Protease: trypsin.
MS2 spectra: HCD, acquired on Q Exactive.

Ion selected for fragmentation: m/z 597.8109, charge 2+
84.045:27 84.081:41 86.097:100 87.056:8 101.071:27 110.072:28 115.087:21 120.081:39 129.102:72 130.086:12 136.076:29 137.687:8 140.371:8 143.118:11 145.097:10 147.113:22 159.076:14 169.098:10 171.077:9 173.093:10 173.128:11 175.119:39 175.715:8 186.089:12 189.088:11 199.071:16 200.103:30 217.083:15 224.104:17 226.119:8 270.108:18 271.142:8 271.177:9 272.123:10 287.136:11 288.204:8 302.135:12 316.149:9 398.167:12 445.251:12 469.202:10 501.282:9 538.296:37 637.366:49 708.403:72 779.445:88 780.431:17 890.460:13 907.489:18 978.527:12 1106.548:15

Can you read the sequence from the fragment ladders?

The precursor has m/z 597.8109 and charge 2+, which gives a neutral mass of 1193.607 Da.

Series: y; read from: C-terminus; start: water plus a proton (19.018):
y1 175.119: +156.101 = R
y2 288.204: +113.085 = L/I
y4 538.296: +250.092 = maybe S + Y; order not shown
y5 637.366: +99.070 = V
y6 708.403: +71.037 = A
y7 779.445: +71.042 = A
y8 907.489: +128.044 = Q
y9 978.527: +71.038 = A
Subtract the last y ion from the whole peptide (MH+): 216.09 = maybe D + T, or E + S; order not shown

Partial sequence: [216.09 Da]AQAAV[250.092 Da]LR. L is written for L/I.

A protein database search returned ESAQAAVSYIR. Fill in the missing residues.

216.09: ES, 216.075 by calculation
250.092: SY, 250.095 by calculation
Whole peptide: calculated 1193.604 Da, measured 1193.607.

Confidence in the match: 99%
Explained peaks: [(84.045, "Imm-E-H2O"), (86.097, "Imm-L/I"), (101.071, "Imm-Q"), (136.076, "Imm-Y"), (159.076, "int(SA)"), (175.119, "y1"), (189.088, "a2"), (199.071, "b2-H2O"), (200.103, "int(AQ)"), (217.083, "b2"), (270.108, "b3-H2O"), (271.142, "int(AQA)"), (271.177, "y2-NH3"), (287.136, "int(SAQ)"), (288.204, "y2"), (398.167, "b4-H2O"), (445.251, "y8-H2O^2+"), (469.202, "b5-H2O"), (538.296, "y4"), (637.366, "y5"), (708.403, "y6"), (779.445, "y7"), (890.460, "y8-NH3"), (907.489, "y8"), (978.527, "y9")]